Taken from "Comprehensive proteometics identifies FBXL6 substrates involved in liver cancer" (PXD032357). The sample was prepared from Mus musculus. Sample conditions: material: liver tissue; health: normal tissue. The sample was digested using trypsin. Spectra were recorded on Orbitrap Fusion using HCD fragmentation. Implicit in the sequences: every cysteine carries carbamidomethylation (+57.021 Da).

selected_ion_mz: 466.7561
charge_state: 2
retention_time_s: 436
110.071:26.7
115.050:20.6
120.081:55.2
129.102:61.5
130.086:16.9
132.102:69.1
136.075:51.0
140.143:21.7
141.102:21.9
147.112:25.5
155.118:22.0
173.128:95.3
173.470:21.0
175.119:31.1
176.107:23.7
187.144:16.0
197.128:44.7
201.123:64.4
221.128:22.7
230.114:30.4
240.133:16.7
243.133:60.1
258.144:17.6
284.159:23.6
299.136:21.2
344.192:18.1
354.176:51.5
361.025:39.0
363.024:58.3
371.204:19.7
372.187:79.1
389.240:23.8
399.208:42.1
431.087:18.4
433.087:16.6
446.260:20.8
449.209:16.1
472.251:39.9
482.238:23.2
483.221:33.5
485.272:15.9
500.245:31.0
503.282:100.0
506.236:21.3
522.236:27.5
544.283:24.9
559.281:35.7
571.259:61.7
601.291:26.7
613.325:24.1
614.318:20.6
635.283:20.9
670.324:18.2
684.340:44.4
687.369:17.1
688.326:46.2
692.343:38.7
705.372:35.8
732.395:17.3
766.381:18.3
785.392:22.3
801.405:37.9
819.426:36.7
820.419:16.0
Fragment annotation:
132.102: y(1)
503.282: y(3)
732.395: y(5)
819.426: y(6)
201.123: b(2)
801.405: b(6)
243.133: y(2)-18
485.272: y(3)-18
613.325: y(4)-18
614.318: y(4)-17
284.159: b(3)-18
173.128: a(2)
472.251: internal TQK[+114.0429]
482.238: internal QK[+114.0429]E-18
500.245: internal QK[+114.0429]E
559.281: internal STQK[+114.0429]
601.291: internal TQK[+114.0429]E
Ranking:
- ISTQK[+114.0429]EI, probability 90%
Modifications: a diglycine remnant of ubiquitin on K5
Calculated monoisotopic mass: 931.4975 Da
Intensity explained: 34%
Bond coverage: 4 of 6
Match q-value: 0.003
From protein: Caveolin-1 (Cav1, P49817)
Position in protein: 172-178
Taxon: Mus musculus